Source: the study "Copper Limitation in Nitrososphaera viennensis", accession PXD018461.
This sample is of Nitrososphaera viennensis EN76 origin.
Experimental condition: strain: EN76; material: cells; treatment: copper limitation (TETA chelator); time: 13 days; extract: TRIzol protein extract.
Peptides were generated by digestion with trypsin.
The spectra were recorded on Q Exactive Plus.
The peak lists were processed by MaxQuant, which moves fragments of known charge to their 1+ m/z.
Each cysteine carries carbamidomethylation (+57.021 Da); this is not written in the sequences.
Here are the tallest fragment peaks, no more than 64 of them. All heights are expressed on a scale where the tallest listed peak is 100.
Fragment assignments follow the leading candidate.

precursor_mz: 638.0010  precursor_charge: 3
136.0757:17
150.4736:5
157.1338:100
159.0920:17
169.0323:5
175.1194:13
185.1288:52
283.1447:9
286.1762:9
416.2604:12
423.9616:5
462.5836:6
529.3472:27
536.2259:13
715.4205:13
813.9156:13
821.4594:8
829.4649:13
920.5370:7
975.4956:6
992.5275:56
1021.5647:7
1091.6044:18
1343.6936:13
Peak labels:
mz,ion
136.0757,immonium Y
157.1338,a2
159.0920,immonium W
175.1194,y1
185.1288,b2
286.1762,b3
416.2604,y3
529.3472,y4
536.2259,int PWDH
715.4205,y5
813.9156,y12^2
829.4649,y6
975.4956,y7-17
992.5275,y7
1091.6044,y8
1343.6936,y10
Plausible peptides:
- ALTPWDHVYNWLQIR [firm]
Precursor mass error: +1.1 ppm; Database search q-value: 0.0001; Taxon: Nitrososphaera viennensis; Measured neutral mass: 1910.981 Da; Residues the ladder does not order: A1-L2, P4-W5, D6-H7, Q13-I14